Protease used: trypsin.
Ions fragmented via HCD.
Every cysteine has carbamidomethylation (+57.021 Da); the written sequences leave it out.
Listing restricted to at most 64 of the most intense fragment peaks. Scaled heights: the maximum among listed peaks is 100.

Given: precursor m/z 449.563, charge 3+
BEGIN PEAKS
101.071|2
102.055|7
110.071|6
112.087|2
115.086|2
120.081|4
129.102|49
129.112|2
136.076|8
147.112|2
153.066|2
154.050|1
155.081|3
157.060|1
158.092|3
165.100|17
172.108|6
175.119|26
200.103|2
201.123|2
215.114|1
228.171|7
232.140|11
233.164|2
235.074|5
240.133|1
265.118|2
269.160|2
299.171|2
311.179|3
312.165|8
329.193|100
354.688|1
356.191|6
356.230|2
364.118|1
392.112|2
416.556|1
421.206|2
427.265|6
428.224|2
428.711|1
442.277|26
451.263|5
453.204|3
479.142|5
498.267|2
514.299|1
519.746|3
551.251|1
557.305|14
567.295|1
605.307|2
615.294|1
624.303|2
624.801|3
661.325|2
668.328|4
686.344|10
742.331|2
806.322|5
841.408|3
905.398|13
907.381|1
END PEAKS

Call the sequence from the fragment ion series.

Precursor neutral mass is 1345.667 Da (m/z 449.563, charge state 3+).

The y series goes from the C-terminus, and its starting value is water plus a proton (19.018):
y1 175.119: +156.101 = R
y2 232.140: +57.021 = G
y3 329.193: +97.053 = P
y4 442.277: +113.084 = L/I
y5 557.305: +115.028 = D
y6 686.344: +129.039 = E
Going from the last y ion to the whole peptide (MH+): 660.33 = an open gap

b ladder as read from the N-terminus, with a proton (1.007) as the base:
b2 228.171: +227.164 = a gap consistent with K + V
b3 356.230: +128.059 = Q
b4 427.265: +71.035 = A
b5 514.299: +87.034 = S
b6 661.325: +147.026 = M(+15.99)
b8 905.398: +244.073 = a gap consistent with D + E, or M(+15.99) + P

So far the sequence reads [227.164]QASM[+15.9949]EDLPGR, with masses in place of the unread parts. L stands for leucine or isoleucine, which have the same mass.

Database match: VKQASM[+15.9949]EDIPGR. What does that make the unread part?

The gap of 227.164 is VK, calculated 227.163.
Its calculated mass is 1345.666 Da, and the precursor gives 1345.667.

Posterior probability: 0.99
Ions assigned:
- 101.071: immonium Q
- 102.055: immonium E
- 112.087: immonium R-NH3
- 129.112: immonium R
- 155.081: int. PG
- 158.092: y1-NH3
- 165.100: y3++
- 172.108: int. QA-CO
- 175.119: y1
- 200.103: int. QA
- 215.114: y2-NH3
- 228.171: b2
- 232.140: y2
- 235.074: int. SM[+15.9949]
- 312.165: y3-NH3
- 329.193: y3
- 356.230: b3
- 364.118: int. SM[+15.9949]E
- 392.112: int. M[+15.9949]ED
- 427.265: b4
- 442.277: y4
- 453.204: b8++
- 479.142: int. SM[+15.9949]ED
- 514.299: b5
- 551.251: y10-H2O++
- 557.305: y5
- 615.294: y11-H2O++
- 624.303: y11++
- 661.325: b6
- 668.328: y6-H2O
- 686.344: y6
- 841.408: b8-CH4SO
- 905.398: b8